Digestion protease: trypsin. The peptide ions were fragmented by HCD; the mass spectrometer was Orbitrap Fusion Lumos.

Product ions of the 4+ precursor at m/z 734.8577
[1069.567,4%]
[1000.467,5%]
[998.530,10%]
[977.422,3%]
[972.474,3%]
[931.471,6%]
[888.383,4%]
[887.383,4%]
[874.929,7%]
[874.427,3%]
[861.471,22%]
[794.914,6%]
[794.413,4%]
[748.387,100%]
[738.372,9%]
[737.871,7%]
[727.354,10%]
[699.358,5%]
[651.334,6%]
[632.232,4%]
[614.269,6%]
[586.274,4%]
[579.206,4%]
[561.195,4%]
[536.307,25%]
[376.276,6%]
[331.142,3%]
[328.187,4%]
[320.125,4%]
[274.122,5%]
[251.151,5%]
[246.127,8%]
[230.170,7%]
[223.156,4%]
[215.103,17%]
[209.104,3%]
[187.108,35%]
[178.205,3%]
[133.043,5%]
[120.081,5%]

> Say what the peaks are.
* 376.276 = y1+
* 536.307 = y2+
* 651.334 = y3+
* 748.387 = y4+
* 861.471 = y5+
* 998.530 = y6+
* 1069.567 = y7+
* 737.871 = y11++
* 794.413 = y12++
* 874.427 = y13++
* 215.103 = b2+
* 328.187 = b3+
* 977.422 = b10+
* 888.383 = b9-H2O+
* 187.108 = a2+
* 209.104 = int(AH)
* 223.156 = int(HL-CO)
* 246.127 = int(IC[Carbamidomethyl]-CO)
* 251.151 = int(HL)
* 274.122 = int(IC[Carbamidomethyl])
* 320.125 = int(DGF)
* 331.142 = int(C[Carbamidomethyl]LG)
* 120.081 = imm(F)
* 133.043 = imm(C(cam))
* 230.170 = tag ion
* 738.372 = y11++ isotope
* 794.914 = y12++ isotope
* 874.929 = y13++ isotope

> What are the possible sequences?
#1 DVLSGDGFDAVIC[Carbamidomethyl]LGNSFAHLPDC[Carbamidomethyl]K[TMT6plex] - secure, 99%

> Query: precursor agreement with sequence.
The computed m/z is 734.8585; the error is therefore -1.0 ppm.